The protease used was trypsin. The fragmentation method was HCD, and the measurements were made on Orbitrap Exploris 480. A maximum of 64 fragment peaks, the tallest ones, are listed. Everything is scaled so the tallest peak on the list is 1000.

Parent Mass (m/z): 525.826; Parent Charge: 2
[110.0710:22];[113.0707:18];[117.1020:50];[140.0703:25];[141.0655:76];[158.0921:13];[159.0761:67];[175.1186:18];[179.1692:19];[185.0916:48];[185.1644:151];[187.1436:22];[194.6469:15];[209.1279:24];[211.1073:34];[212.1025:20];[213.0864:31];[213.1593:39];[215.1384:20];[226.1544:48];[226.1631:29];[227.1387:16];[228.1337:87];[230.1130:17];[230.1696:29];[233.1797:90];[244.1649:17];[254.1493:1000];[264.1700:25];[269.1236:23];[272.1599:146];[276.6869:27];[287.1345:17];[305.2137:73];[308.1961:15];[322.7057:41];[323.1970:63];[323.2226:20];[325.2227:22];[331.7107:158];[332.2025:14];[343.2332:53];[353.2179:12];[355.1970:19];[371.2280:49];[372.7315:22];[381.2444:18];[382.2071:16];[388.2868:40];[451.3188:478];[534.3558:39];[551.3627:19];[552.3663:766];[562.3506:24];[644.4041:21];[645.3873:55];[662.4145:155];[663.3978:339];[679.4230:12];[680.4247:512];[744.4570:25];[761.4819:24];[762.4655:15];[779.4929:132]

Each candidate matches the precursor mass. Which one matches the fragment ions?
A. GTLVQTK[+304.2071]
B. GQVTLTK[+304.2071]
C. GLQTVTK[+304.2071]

Pick A, GTLVQTK[+304.2071].

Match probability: 98%
Explained peaks:
y1 451.3188
y2 552.3663
y3 680.4247
y4 779.4929
b2 159.0761
b3 272.1599
b4 371.2280
y2-H2O 534.3558
y3-H2O 662.4145
y3-NH3 663.3978
y4-H2O 761.4819
y4-NH3 762.4655
y4-H2O²⁺ 381.2444
b2-H2O 141.0655
b3-H2O 254.1493
b4-H2O 353.2179
a3 244.1649
a4 343.2332
LV-CO internal 185.1644
TL-CO internal 187.1436
QT-H2O internal 212.1025
LV internal 213.1593
TL internal 215.1384
VQ internal 228.1337
QT internal 230.1130
cleaved tag 305.2137